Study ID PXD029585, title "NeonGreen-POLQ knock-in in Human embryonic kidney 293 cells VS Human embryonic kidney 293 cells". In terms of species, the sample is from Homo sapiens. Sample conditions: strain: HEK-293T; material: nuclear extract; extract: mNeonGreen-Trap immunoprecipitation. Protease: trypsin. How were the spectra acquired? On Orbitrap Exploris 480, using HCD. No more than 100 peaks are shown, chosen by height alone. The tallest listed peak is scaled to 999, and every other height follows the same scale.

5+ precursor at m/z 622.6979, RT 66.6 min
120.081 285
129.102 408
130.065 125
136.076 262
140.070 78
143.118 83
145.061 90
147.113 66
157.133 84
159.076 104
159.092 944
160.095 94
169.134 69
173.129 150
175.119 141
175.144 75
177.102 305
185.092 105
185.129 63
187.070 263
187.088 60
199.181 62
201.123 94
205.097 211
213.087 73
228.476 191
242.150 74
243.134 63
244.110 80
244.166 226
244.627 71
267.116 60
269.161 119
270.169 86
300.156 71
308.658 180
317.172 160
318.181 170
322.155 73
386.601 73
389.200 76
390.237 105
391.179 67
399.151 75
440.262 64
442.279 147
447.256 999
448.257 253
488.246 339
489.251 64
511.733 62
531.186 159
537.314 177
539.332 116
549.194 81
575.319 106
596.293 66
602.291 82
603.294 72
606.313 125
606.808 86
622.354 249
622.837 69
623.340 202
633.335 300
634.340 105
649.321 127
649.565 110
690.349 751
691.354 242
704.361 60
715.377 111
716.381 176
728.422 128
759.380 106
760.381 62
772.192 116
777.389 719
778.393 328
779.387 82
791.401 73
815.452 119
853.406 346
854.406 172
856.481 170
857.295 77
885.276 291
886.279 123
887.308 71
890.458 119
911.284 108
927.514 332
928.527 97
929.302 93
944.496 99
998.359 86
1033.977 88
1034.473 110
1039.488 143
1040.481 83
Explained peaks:
| m/z | ion |
|---|---|
| 175.119 | y1 |
| 488.246 | y4 |
| 244.627 | y4²⁺ |
| 606.313 | y11²⁺ |
| 300.156 | y5-NH3²⁺ |
| 213.087 | b2-H2O |
| 399.151 | b4-H2O |
| 489.251 | y4 M+1 |
Top hit: ETGEVVDCHLSDMLQQLHSVNASKPSER
Assignment confidence: strong, 90%
Share of listed intensity explained: 6% | Backbone bonds with an ion: 3 of 27 | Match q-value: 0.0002 | Precursor neutral mass: 3108.453 Da | Order taken from the database: E1-L17, H18-K24, P25-E27
Likely co-fragmented peptide: GFLAQEELLPK (2+), giving y1 147.113, b2 205.097, y2 244.166, b3 318.181, y6 728.422, y7 856.481, y8 927.514